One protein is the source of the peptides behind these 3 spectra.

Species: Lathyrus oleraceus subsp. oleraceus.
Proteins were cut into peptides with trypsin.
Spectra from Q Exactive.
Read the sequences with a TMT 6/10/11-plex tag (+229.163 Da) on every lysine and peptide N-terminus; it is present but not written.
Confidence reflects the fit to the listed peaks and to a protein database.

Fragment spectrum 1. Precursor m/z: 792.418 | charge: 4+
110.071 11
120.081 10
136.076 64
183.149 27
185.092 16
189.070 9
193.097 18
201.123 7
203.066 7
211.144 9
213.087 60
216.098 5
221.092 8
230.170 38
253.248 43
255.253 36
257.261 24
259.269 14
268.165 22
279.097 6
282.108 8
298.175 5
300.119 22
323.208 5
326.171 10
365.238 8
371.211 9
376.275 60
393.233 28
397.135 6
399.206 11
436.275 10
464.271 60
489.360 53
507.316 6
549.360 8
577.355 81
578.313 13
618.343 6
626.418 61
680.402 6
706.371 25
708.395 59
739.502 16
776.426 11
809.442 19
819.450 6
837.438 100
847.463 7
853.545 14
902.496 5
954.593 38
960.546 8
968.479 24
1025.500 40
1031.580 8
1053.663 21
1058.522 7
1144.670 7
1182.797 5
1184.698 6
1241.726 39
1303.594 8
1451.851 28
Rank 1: YALMEMGYDSPDLPIGMVTNLHLK, 0.99
Identified fragments:
110.071	imm. H
136.076	imm. Y
183.149	int. LP-CO
185.092	int. SP
189.070	int. MG
193.097	int. GY-CO
201.123	int. VT
203.066	int. DS
211.144	int. LP
213.087	int. PD
216.098	int. TN
221.092	int. GY
230.170	cleaved tag
268.165	int. PIG
279.097	int. YD
282.108	int. DSP-H2O
300.119	int. DSP
326.171	int. PDL
365.238	a1+
376.275	y1+
393.233	b1+
399.206	int. PIGM
436.275	a2+
464.271	b2+
489.360	y2+
549.360	a3+
577.355	b3+
626.418	y3+
680.402	a4+
708.395	b4+
739.502	y4+
809.442	a5+
837.438	b5+
853.545	y5+
954.593	y6+
968.479	b6+
1025.500	b7+
1053.663	y7+
1184.698	y8+
1241.726	y9+
1303.594	b9+
1451.851	y11+

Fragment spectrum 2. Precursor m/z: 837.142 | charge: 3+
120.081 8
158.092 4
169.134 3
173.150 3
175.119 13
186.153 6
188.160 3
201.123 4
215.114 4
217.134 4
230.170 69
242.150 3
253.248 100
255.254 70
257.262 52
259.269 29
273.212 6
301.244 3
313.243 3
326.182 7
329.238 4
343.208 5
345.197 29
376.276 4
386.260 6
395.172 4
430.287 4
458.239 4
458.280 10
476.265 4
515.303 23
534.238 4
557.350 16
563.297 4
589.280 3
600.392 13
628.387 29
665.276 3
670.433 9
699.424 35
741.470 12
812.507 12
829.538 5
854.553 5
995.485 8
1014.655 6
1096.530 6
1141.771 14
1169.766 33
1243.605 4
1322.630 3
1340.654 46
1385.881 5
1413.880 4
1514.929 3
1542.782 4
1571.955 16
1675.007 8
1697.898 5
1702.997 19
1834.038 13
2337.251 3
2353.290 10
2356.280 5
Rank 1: DLGLAIKPFTGMMISLMGR, 0.99
Identified fragments:
120.081	imm. F
158.092	y1-NH3+
175.119	y1+
215.114	y2-NH3+
230.170	cleaved tag
242.150	int. GLA
345.197	b1+
430.287	a2+
458.280	b2+
476.265	y4+
515.303	b3+
534.238	int. PFTGM
563.297	y5+
600.392	a4+
628.387	b4+
665.276	int. PFTGMM
699.424	b5+
812.507	b6+
995.485	y9+
1096.530	y10+
1141.771	a7+
1169.766	b7+
1243.605	y11+
1340.654	y12+
1413.880	b9+
1514.929	b10+
1571.955	b11+
1675.007	a12+
1697.898	y13+
1702.997	b12+
1834.038	b13+

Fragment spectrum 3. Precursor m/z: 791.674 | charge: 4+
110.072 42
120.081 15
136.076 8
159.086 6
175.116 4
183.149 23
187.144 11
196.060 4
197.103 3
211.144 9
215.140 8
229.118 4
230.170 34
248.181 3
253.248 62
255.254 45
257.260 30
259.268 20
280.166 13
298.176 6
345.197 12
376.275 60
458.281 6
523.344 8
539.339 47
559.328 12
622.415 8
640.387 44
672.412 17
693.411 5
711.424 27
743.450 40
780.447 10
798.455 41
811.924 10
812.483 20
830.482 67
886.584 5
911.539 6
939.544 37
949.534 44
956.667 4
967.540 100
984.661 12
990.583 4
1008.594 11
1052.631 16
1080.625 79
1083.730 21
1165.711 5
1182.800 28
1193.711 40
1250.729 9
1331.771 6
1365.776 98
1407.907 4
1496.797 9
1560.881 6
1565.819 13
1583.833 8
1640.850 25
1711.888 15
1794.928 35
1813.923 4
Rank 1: DITLASHLIGDMSGATIDDPLSATYK, 0.99
Identified fragments:
110.072	imm. H
136.076	imm. Y
183.149	int. PL-CO
187.144	int. IT-CO
211.144	int. PL
215.140	int. IT
229.118	int. ID
230.170	cleaved tag
280.166	int. PLS-H2O
298.176	int. PLS
345.197	b1+
376.275	y1+
458.281	b2+
539.339	y2+
559.328	b3+
640.387	y3+
672.412	b4+
693.411	y4-H2O+
711.424	y4+
743.450	b5+
780.447	y5-H2O+
798.455	y5+
811.924	b14-H2O++
830.482	b6+
911.539	y6+
939.544	a7+
949.534	b7-H2O+
967.540	b7+
990.583	y7-H2O+
1008.594	y7+
1052.631	a8+
1080.625	b8+
1165.711	a9+
1193.711	b9+
1250.729	b10+
1496.797	b12+
1565.819	b13-H2O+
1583.833	b13+
1640.850	b14+
1711.888	b15+
1794.928	b16-H2O+

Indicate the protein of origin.
Poly [ADP-ribose] polymerase (KIW84_074439, A0A9D4VTX5, Pisum sativum).

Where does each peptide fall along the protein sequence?
DLGLAIKPFTGMMISLMGR (180-198), YALMEMGYDSPDLPIGMVTNLHLK (472-495), DITLASHLIGDMSGATIDDPLSATYK (560-585).

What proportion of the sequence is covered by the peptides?
69 of 813 residues; coverage 8%.